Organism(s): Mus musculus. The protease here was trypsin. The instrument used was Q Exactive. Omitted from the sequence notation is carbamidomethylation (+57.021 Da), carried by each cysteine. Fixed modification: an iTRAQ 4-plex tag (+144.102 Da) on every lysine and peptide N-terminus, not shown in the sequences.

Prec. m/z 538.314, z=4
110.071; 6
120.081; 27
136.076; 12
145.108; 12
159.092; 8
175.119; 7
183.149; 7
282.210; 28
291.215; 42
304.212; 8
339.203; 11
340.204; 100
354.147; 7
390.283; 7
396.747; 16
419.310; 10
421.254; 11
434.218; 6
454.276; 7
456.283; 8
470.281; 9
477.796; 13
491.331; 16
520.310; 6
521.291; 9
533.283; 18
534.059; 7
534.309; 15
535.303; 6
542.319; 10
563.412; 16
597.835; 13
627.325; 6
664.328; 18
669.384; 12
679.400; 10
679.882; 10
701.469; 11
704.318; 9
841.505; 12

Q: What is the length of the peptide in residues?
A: The peptide is 12 residues long.

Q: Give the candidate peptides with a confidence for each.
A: {"FKDIFQEIYDKK": "99%"}

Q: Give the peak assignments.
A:
imm(F): 120.08
imm(Y): 136.08
intact tag: 145.11
y2^2: 282.21
y1: 291.22
b3^2: 340.20
b4^2: 396.75
y4^2: 421.25
b5^2: 470.28
y5^2: 477.80
prec-NH3^4: 534.06
b6^2: 534.31
y6^2: 542.32
y2: 563.41
y7-NH3^2: 597.84
b3: 679.40
y8^2: 679.88
y4: 841.51

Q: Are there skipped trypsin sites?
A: No cut occurred after K2 and K11, so the count is 2.

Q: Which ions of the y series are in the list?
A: y1, y2, y4, y5, y6 and y8.

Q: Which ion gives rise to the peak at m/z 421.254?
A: The ion at m/z 421.254 is y4^2, corresponding to the last 4 residues (YDKK), charge 2+.

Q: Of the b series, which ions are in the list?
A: b3, b4, b5 and b6.